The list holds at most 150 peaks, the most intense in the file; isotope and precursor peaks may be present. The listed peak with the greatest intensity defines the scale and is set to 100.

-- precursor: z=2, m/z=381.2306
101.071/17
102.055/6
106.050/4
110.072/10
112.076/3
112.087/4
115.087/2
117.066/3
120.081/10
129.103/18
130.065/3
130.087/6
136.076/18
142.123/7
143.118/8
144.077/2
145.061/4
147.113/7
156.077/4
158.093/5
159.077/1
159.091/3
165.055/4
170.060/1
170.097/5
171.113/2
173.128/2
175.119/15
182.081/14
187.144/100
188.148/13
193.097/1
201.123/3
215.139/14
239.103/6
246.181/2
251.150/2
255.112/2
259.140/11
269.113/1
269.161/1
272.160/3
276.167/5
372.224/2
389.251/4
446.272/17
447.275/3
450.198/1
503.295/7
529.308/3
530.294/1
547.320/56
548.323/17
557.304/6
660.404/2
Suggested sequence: TIGTTLR
Reliability: toss-up
Close rivals: TLGTTLR (toss-up)
The I/L forms fit the peaks equally well.
Neutral mass: 760.447 Da
Ions assigned (first sequence):
y1	175.12
y3	389.25
y5	547.32
y6	660.40
b2	215.14
b3	272.16
y1-NH3	158.09
y5-H2O	529.31
y5-NH3	530.29
a2	187.14
p-H2O++	372.22
int. IG-CO	143.12
int. GT	159.08
int. IG	171.11
imm R-NH3	112.09
a2 M+1	188.15
y5 M+1	548.32

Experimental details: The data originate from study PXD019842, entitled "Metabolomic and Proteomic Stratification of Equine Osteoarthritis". The sample under study is from Equus caballus. The proteins had been digested by trypsin. Measured on Q Exactive.